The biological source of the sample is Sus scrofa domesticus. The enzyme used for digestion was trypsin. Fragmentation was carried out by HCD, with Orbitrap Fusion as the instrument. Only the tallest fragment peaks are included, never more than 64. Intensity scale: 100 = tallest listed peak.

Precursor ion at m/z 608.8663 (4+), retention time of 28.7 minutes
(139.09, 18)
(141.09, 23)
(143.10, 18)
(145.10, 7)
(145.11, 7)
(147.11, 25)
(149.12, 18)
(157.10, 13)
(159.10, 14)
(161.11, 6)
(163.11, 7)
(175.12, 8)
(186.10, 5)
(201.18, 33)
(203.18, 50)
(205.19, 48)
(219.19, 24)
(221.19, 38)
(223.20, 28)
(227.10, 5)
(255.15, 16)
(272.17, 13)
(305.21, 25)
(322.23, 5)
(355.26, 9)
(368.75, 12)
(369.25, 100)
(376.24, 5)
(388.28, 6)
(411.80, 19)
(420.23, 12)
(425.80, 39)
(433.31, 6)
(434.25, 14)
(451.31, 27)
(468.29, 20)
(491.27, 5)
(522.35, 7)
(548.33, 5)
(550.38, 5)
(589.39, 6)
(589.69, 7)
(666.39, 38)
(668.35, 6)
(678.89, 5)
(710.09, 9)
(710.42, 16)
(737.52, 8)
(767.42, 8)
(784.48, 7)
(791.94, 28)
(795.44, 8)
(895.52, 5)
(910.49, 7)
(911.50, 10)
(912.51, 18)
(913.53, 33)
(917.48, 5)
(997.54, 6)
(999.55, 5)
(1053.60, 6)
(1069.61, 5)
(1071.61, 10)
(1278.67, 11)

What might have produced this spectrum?
[iTRAQ8plex]-K[iTRAQ8plex]IPEEK[iTRAQ8plex]EPTPVPR [high]

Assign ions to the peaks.
ion	m/z
y1	175.12
y2-NH3	255.15
y2	272.17
b1 2+	369.25
b2 2+	425.80
y4	468.29
b7 3+	589.69
y6	666.39
y9 2+	678.89
b1	737.52
y11 2+	791.94
y7	795.44

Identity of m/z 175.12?
The identity of the m/z 175.12 peak is y1: the last residue (R), charge 1+.